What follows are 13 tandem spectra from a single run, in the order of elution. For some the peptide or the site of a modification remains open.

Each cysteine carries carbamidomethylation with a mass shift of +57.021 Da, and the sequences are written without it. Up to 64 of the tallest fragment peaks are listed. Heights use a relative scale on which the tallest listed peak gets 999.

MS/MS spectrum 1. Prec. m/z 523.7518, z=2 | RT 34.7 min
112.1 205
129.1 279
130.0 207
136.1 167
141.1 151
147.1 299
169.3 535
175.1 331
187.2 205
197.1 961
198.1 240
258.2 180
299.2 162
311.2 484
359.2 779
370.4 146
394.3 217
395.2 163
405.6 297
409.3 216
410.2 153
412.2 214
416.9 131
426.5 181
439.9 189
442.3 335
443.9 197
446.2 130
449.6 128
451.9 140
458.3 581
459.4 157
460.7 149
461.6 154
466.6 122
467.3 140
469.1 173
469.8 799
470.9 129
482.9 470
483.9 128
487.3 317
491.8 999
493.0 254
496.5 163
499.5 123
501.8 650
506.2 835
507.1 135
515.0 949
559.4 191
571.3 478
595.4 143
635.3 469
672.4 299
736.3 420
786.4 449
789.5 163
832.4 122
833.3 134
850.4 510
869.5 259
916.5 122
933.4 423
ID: unassigned

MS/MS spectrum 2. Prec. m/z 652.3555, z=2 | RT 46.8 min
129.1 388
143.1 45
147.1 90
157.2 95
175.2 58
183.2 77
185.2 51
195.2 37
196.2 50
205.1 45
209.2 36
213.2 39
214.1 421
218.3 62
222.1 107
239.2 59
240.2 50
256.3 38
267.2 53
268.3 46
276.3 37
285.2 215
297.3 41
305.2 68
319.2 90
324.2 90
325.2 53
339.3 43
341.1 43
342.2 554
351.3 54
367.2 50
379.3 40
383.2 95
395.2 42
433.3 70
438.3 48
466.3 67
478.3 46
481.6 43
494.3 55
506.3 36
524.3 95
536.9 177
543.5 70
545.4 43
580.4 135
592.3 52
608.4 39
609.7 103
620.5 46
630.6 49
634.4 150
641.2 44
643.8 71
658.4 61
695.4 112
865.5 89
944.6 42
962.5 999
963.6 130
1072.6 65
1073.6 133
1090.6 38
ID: AK(me)QPGLDFQSAK
Posterior probability: 0.90
Peaks accounted for: y(1) 147.1, y(2) 218.3, y(3) 305.2, y(4) 433.3, y(5) 580.4, y(6) 695.4, y(8) 865.5, y(9) 962.5, y(10) 1090.6, b(2) 214.1, b(3) 342.2, y(1)-H2O 129.1, y(9)-H2O 944.6, y(10)-H2O 1072.6, y(10)-NH3 1073.6, y(10)-H2O++ 536.9, b(2)-H2O 196.2, b(3)-H2O 324.2, b(5)-H2O 478.3, b(6)-NH3 592.3, y(9) iso1 963.6

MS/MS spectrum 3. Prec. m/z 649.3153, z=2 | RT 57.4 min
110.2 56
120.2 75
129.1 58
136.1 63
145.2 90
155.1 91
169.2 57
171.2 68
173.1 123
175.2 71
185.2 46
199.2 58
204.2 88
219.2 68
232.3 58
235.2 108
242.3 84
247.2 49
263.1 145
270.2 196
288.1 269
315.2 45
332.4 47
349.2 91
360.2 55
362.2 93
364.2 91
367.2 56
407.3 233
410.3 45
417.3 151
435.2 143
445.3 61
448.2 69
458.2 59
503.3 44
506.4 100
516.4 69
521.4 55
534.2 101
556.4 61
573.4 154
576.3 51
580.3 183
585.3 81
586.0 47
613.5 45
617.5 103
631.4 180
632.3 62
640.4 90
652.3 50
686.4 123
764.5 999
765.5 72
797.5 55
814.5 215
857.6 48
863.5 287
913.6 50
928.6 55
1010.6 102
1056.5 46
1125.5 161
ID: ATDFVLAM(diox)GQGR
Posterior probability: 0.90
Peaks accounted for: y(1) 175.2, y(2) 232.3, y(3) 360.2, y(5) 580.3, y(7) 764.5, y(8) 863.5, y(9) 1010.6, y(10) 1125.5, b(2) 173.1, b(3) 288.1, b(4) 435.2, b(5) 534.2, b(2)-H2O 155.1, b(3)-H2O 270.2, b(5)-H2O 516.4, a(2) 145.2, a(4) 407.3, y(4) or b(4)-H2O 417.3, precursor-H2O++ 640.4, imm F 120.2, y(7) iso1 765.5

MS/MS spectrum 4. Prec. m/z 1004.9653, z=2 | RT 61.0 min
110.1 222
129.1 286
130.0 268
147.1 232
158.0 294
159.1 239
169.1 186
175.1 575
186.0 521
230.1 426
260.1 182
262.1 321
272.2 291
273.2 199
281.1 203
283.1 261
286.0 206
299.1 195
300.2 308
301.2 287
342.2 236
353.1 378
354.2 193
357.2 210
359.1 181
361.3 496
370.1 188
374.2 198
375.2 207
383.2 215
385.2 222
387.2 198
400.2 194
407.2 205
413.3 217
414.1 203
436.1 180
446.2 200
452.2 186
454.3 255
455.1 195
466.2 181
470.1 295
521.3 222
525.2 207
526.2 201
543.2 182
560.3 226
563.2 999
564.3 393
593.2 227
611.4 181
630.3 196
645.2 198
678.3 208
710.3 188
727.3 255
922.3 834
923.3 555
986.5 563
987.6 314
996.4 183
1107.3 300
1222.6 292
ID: NANSTWLNGQPFDSDVSR as its M+1 isotope
Posterior probability: 0.95
Close rivals: NANSTWLN(deam)GQPFDSDVSR (confidence 0.05)
The 1 Da shift has two readings: isotope or deamidation.
Peaks accounted for under the best match: y(1) 175.1, y(2) 262.1, y(3) 361.3, y(5) 563.2, y(6) 678.3, y(8) 922.3, y(10) 1107.3, y(11)++ 611.4, b(2) 186.0, b(3) 300.2, b(4) 387.2, b(2)-NH3 169.1, b(3)-NH3 283.1, b(4)-NH3 370.1, b(5)-H2O 470.1, a(3) 272.2, a(4) 359.1, a(2) or y(1)-NH3 158.0, imm W 159.1, y(5) iso1 564.3, y(8) iso1 923.3

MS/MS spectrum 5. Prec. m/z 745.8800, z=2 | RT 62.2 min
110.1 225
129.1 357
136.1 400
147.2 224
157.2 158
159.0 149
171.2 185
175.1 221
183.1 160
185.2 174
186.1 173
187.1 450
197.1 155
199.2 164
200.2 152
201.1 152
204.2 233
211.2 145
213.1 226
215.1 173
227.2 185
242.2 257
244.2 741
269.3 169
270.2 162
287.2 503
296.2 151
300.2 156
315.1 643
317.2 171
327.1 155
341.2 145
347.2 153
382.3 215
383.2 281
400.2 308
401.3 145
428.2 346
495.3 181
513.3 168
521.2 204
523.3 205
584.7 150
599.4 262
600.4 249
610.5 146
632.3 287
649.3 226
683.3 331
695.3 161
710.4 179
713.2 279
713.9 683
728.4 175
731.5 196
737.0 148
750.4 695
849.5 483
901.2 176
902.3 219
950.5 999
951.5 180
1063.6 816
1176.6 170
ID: GEGAILTVTQN(-nh3)GYGK
Posterior probability: 0.65
Close rivals: GEGAILTVTQ(-nh3)NGYGK (confidence 0.10)
The site of the modification is ambiguous.
Peaks accounted for under the best match: y(1) 147.2, y(2) 204.2, y(5) 521.2, y(6) 649.3, y(7) 750.4, y(8) 849.5, y(9) 950.5, y(10) 1063.6, y(11) 1176.6, b(2) 187.1, b(3) 244.2, b(4) 315.1, b(5) 428.2, y(1)-H2O 129.1, y(6)-NH3 632.3, b(6)-H2O 523.3, a(2) 159.0, a(4) 287.2, a(5) 400.2, a(6) 513.3, precursor-H2O++ 737.0, imm Y 136.1, y(9) iso1 951.5

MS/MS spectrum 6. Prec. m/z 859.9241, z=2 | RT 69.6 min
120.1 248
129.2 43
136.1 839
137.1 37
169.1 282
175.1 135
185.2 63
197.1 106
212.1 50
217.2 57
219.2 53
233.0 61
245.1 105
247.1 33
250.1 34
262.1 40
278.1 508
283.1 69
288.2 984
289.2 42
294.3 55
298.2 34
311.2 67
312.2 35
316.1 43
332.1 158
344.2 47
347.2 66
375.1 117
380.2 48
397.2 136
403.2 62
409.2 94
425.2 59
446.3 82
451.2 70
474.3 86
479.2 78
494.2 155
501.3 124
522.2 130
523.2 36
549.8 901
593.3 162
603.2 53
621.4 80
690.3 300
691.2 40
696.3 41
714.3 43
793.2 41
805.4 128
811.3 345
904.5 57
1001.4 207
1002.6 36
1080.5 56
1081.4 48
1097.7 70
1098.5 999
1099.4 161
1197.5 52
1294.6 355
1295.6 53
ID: GGYFPVPPVDSAQ(deam)DIR
Posterior probability: 0.95
Peaks accounted for: y(1) 175.1, y(2) 288.2, y(3) 403.2, y(6) 690.3, y(7) 805.4, y(8) 904.5, y(9) 1001.4, y(9)++ 501.3, y(10) 1098.5, y(10)++ 549.8, y(11) 1197.5, y(12) 1294.6, b(3) 278.1, b(4) 425.2, b(5) 522.2, b(6) 621.4, y(10)-H2O 1080.5, a(3) 250.1, a(4) 397.2, a(5) 494.2, a(6) 593.3, imm F 120.1, imm Y 136.1, b(5) iso1 523.2, y(6) iso1 691.2, y(9) iso1 1002.6, y(10) iso1 1099.4, y(12) iso1 1295.6

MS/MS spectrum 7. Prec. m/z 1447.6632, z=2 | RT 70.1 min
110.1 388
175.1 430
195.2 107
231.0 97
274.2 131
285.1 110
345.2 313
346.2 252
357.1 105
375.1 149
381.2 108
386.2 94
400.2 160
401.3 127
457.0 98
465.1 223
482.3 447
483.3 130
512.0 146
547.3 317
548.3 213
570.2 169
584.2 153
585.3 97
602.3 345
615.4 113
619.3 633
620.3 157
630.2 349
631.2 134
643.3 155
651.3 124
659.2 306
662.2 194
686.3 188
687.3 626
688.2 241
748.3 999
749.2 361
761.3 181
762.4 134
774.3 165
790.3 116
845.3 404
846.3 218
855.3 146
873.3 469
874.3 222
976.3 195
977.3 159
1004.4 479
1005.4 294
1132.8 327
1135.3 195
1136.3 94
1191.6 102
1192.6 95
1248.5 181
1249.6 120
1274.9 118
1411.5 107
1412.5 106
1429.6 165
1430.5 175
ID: MVDFHGWMMPLHYGSQLDEHHAVR as its M+1 isotope
Posterior probability: 0.98
Peaks accounted for: y(1) 175.1, y(2) 274.2, y(3) 345.2, y(4) 482.3, y(5) 619.3, y(6) 748.3, y(10) 1191.6, y(11) 1248.5, y(12) 1411.5, y(19)++ 1132.8, b(2) 231.0, b(5) 630.2, b(6) 687.3, b(7) 873.3, b(8) 1004.4, b(9) 1135.3, b(7)-H2O 855.3, a(4) 465.1, a(5) or y(5)-NH3 602.3, a(8) or y(8) 976.3, imm H 110.1, y(4) iso1 483.3, y(5) iso1 620.3, b(5) iso1 631.2, b(6) iso1 688.2, y(6) iso1 749.2, b(7) iso1 874.3, b(8) iso1 1005.4, b(9) iso1 1136.3, y(10) iso1 1192.6, y(11) iso1 1249.6, y(12) iso1 1412.5

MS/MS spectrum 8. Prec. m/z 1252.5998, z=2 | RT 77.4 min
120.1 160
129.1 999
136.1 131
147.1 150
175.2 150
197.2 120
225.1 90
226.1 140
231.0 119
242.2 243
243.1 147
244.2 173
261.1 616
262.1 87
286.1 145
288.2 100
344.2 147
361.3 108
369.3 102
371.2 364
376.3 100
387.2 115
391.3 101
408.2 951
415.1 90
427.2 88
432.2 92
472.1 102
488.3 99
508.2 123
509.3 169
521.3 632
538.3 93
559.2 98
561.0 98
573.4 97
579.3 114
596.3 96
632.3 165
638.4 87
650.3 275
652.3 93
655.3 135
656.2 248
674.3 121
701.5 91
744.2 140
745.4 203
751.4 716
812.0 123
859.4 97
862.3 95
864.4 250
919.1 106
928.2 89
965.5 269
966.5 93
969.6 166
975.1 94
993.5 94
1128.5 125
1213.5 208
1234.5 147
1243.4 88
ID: LKETTN(-nh3)NGQEDYYTITELFNK
Posterior probability: 0.45
Close rivals: LKETTNN(-nh3)GQEDYYTITELFNK (confidence 0.20); LKETTNNGQ(-nh3)EDYYTITELFNK (confidence 0.10)
The site of the modification is ambiguous.
Peaks accounted for under the best match: y(1) 147.1, y(2) 261.1, y(3) 408.2, y(4) 521.3, y(5) 650.3, y(6) 751.4, y(7) 864.4, y(8) 965.5, y(9) 1128.5, b(2) 242.2, b(3) 371.2, b(4) 472.1, b(5) 573.4, b(11) 1213.5, y(1)-H2O 129.1, y(5)-H2O 632.3, b(2)-NH3 225.1, b(6)-H2O 652.3, imm F 120.1, imm Y 136.1

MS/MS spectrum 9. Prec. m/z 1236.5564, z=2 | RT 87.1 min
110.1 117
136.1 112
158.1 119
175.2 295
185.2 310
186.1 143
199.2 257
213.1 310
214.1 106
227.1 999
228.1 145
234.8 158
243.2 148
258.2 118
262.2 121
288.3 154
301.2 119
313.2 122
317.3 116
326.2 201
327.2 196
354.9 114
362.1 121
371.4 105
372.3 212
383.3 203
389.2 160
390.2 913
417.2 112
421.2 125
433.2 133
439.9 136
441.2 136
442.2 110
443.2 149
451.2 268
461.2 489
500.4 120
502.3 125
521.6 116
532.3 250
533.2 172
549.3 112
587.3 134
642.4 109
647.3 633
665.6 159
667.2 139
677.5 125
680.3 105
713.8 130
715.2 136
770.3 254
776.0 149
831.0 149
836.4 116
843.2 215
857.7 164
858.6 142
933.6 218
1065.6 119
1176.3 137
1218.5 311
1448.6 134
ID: (+26)-EAYAADITYGTNNEYGFDYLR
Posterior probability: 0.90
Peaks accounted for: y(1) 175.2, y(2) 288.3, y(3) 451.2, y(6) 770.3, y(7) 933.6, y(12) 1448.6, b(2) 227.1, b(3) 390.2, b(4) 461.2, b(5) 532.3, b(6) 647.3, y(1)-NH3 158.1, y(4)-NH3 549.3, b(3)-H2O 372.3, b(4)-H2O 443.2, a(2) 199.2, a(3) 362.1, a(4) or y(3)-H2O 433.2, imm Y 136.1

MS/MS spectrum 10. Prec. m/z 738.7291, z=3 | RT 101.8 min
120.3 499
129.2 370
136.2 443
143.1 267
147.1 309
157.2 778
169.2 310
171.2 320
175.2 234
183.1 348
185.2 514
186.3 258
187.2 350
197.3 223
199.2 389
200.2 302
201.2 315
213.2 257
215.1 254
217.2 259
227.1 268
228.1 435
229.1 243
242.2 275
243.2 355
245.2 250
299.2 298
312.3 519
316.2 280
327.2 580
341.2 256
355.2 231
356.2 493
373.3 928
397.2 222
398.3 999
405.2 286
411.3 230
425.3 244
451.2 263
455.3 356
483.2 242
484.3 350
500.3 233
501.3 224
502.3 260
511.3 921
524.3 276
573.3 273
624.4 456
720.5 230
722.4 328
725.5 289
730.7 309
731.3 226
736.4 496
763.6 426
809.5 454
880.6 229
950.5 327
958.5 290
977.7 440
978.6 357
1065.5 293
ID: (+26)-TAQALLQGLGGLDTLYAEPEK
Posterior probability: 0.90
Peaks accounted for: y(1) 147.1, y(3) 373.3, y(3)++ 187.2, y(4) 502.3, y(5) 573.3, y(6) 736.4, y(7)++ 425.3, y(8) 950.5, y(9) 1065.5, b(2) 199.2, b(3) 327.2, b(4) 398.3, b(5) 511.3, b(6) 624.4, b(8) 809.5, y(1)-H2O 129.2, y(3)-H2O 355.2, a(2) 171.2, a(3) 299.2, imm Y 136.2

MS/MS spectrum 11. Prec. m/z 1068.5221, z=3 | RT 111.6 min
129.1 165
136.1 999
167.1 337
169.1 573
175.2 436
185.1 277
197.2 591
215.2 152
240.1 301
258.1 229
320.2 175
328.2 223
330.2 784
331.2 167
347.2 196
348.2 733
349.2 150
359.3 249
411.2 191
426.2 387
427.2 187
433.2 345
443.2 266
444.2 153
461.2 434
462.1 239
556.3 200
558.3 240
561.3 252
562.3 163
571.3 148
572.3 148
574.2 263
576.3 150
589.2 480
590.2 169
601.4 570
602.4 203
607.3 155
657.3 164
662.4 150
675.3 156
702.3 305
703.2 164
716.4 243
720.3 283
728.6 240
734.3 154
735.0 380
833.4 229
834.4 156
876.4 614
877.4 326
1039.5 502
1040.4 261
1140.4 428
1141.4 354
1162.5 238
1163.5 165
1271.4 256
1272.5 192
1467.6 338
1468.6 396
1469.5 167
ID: EQEGYLLTLDIPSYLPVMTYCDNQALR as its M+1 isotope
Posterior probability: 0.99
Peaks accounted for: y(1) 175.2, y(3) 359.3, y(5) 601.4, y(6) 716.4, y(7) 876.4, y(8) 1039.5, y(9) 1140.4, y(10) 1271.4, y(12) 1467.6, y(12)++ 734.3, b(2) 258.1, b(5) 607.3, b(6) 720.3, b(7) 833.4, b(10) 1162.5, b(2)-H2O 240.1, b(4)-H2O 426.2, b(5)-H2O 589.2, b(6)-H2O 702.3, imm Y 136.1, y(5) iso1 602.4, b(6)-H2O iso1 703.2, b(7) iso1 834.4, y(7) iso1 877.4, y(8) iso1 1040.4, y(9) iso1 1141.4, b(10) iso1 1163.5, y(10) iso1 1272.5

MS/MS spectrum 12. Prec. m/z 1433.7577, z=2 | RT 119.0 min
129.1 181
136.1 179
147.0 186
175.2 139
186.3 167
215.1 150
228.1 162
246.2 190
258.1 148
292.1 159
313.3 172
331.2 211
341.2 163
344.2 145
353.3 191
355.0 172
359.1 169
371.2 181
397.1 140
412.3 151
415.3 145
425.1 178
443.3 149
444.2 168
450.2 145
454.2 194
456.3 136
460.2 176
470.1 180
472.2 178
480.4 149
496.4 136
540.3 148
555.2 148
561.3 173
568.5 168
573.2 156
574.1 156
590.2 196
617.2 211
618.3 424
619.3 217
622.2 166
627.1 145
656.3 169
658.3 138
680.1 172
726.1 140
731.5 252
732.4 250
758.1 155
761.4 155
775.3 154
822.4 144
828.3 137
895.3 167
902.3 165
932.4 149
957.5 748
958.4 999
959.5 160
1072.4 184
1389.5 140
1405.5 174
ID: TSGLLGEQYLALNVGFEDPELGTSILK as its M+2 isotope
Posterior probability: 0.98
Peaks accounted for: y(1) 147.0, y(4) 460.2, y(5) 561.3, y(6) 618.3, y(7) 731.5, y(9) 957.5, y(13) 1405.5, y(18)++ 958.4, b(3) 246.2, b(4) 359.1, b(5) 472.2, b(7) 658.3, y(1)-H2O 129.1, b(3)-H2O 228.1, b(4)-H2O 341.2, b(5)-H2O 454.2, b(9)-NH3 932.4, a(5) 444.2, imm Y 136.1, y(6) iso1 619.3

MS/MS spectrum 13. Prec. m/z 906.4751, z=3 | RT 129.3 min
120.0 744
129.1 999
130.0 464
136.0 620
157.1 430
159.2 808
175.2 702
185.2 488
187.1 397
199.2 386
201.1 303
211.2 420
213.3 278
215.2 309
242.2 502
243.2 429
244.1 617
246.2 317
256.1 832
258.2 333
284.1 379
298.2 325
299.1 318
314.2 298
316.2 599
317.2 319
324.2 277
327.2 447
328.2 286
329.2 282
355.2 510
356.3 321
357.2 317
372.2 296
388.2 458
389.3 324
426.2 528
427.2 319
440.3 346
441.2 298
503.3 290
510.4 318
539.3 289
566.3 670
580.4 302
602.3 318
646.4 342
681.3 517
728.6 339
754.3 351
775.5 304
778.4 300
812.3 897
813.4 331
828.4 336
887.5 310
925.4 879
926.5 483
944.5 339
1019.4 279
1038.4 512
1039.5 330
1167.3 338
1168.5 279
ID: LKPLLAANQVDEAWEILMDYIDR as its M+1 isotope
Posterior probability: 0.90
Peaks accounted for: y(1) 175.2, y(4) 566.3, y(5) 681.3, y(6) 812.3, y(7) 925.4, y(8) 1038.4, b(2) 242.2, b(14)++ 775.5, y(1)-H2O 157.1, imm Y 136.0, imm W 159.2, y(6) iso1 813.4, y(7) iso1 926.5, y(8) iso1 1039.5

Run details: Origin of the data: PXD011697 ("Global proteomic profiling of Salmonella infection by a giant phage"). Sample from Salmonella phage SPN3US. Cells pelleted, boiled in SDS buffer, separated on 12% SDS-PAGE, each lane cut into six slices, reduced (TCEP), alkylated (iodoacetamide), trypsin digested in gel; HPLC-ESI-MS/MS on Orbitrap Fusion Lumos. Sample details: material: cells; medium: M9CA medium with glucose. Protein cleavage by trypsin. The experiment used Orbitrap Fusion Lumos as its mass spectrometer. Fragment m/z values are accurate only to about 0.5.